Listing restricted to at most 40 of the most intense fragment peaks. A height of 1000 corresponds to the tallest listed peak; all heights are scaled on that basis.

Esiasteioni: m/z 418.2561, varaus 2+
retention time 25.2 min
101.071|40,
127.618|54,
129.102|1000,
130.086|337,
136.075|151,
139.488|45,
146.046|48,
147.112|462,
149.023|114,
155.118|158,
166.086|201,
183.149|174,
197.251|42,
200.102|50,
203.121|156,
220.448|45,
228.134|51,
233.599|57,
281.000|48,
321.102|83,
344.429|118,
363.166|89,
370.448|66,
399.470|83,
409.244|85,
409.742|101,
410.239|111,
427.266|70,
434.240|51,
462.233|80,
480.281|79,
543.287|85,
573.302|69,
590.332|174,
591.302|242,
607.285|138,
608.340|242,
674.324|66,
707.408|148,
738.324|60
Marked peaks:
mz,ion
147.11,y1+ +K
409.24,y3+ +YV
480.28,y4+ +A
608.34,y5+ +Q
707.41,y6+ +V
427.27,b4+
590.33,b5+ +Y
129.10,y1-H2O+
130.09,y1-NH3+
410.24,b4-NH3+
573.30,b5-NH3+
409.74,precursor-NH3++
200.10,QA internal
228.13,VQ internal
363.17,QAY internal
462.23,VQAY internal
101.07,imm. Q
136.08,imm. Y
Sequence: KVQAYVK
Confidence in the match: 99%
Share of listed intensity explained: 61% | Bonds covered: 6 of 6 | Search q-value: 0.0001 | Protein match: Large ribosomal subunit protein uL11 (rplK, P0A7J9) | Measured neutral mass: 834.498 Da | Stretches of unproven order: none

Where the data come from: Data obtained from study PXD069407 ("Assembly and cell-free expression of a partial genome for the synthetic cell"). Sample conditions: material: cell-free expression reaction (PURE system); time: 16 h at 37 °C; extract: tryptic digest. The proteins had been digested by trypsin. The measurements were made on Q Exactive.